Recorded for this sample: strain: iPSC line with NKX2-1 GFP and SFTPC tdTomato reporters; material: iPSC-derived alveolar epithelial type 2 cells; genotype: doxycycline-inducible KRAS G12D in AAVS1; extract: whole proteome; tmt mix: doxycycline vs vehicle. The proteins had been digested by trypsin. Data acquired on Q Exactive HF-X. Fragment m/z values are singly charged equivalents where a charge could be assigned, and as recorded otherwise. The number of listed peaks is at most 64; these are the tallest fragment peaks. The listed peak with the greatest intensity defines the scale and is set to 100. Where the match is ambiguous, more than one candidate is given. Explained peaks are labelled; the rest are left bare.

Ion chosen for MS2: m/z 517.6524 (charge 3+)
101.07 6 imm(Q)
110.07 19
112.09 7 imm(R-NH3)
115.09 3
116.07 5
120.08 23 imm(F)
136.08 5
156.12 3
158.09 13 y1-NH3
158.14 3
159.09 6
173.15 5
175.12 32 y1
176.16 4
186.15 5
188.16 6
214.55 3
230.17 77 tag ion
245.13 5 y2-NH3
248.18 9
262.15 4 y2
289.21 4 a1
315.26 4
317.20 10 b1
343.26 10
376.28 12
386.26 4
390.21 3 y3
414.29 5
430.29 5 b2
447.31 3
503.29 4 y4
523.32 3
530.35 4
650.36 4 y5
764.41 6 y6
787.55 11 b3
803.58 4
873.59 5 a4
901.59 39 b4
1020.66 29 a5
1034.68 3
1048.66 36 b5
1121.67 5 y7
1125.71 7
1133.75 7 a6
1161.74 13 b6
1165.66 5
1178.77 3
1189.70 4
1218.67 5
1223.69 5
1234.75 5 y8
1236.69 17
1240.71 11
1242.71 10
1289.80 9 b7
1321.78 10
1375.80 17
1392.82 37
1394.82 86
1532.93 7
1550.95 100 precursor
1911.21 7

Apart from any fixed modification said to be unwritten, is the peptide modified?
Yes, the peptide carries a TMT 6/10/11-plex tag on the N-terminus and a TMT 6/10/11-plex tag on K3.

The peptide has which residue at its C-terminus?
Arginine (R).

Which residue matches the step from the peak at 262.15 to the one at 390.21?
The difference is 128.06, which corresponds to glutamine (Q), residue mass 128.06.

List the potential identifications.
* [TMT6plex]-SIK[TMT6plex]NFLQSR | 99%

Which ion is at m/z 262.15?
Assignment for m/z 262.15: y2, i.e. the last 2 residues (SR), charge 1+.

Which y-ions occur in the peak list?
y1, y2, y3, y4, y5, y6, y7 and y8.

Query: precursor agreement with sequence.
The computed m/z is 517.6521; the error is therefore +0.5 ppm.